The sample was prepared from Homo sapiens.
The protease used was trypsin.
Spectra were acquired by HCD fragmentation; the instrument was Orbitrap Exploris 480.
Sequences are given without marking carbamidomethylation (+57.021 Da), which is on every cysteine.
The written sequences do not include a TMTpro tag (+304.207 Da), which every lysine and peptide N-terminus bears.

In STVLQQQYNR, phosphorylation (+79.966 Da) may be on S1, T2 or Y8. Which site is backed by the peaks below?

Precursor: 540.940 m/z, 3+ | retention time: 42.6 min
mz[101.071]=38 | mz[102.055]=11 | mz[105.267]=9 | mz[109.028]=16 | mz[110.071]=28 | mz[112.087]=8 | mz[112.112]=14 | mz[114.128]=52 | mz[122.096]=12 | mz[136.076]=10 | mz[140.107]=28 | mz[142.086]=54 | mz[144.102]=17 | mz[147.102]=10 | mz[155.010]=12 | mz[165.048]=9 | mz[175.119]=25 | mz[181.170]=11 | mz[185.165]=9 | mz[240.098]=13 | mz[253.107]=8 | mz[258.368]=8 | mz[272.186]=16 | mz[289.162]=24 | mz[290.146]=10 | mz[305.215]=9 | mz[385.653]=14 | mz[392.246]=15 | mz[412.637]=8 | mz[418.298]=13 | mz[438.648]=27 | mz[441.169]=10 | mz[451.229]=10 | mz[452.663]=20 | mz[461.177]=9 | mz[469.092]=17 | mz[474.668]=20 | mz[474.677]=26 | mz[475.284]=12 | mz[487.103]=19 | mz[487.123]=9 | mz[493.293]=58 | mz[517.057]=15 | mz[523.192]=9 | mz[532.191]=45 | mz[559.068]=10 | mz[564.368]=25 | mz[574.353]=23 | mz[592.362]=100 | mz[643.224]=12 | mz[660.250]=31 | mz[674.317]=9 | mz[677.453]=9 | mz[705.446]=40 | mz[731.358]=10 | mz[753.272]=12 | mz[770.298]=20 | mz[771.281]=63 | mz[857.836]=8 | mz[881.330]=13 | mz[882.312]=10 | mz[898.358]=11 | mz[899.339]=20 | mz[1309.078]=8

Modification at Y8 explains b2 at 493.293, y3 at 532.191 and b3 at 592.362; modification at T2 does not. b2 at 493.293, y3 at 532.191 and b3 at 592.362: consistent with Y8, not with S1. With the modification at Y8, the peptide reads STVLQQQY[Phospho]NR.

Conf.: very strong, 99%
Peak annotations: {"175.119": "y1", "289.162": "y2", "532.191": "y3", "660.250": "y4", "392.246": "b1", "493.293": "b2", "592.362": "b3", "705.446": "b4", "643.224": "y4-NH3", "771.281": "y5-NH3", "899.339": "y6-NH3", "475.284": "b2-H2O", "574.353": "b3-H2O", "564.368": "a3", "677.453": "a4", "101.071": "Q immonium", "112.087": "R-NH3 immonium", "136.076": "Y immonium", "305.215": "intact tag"}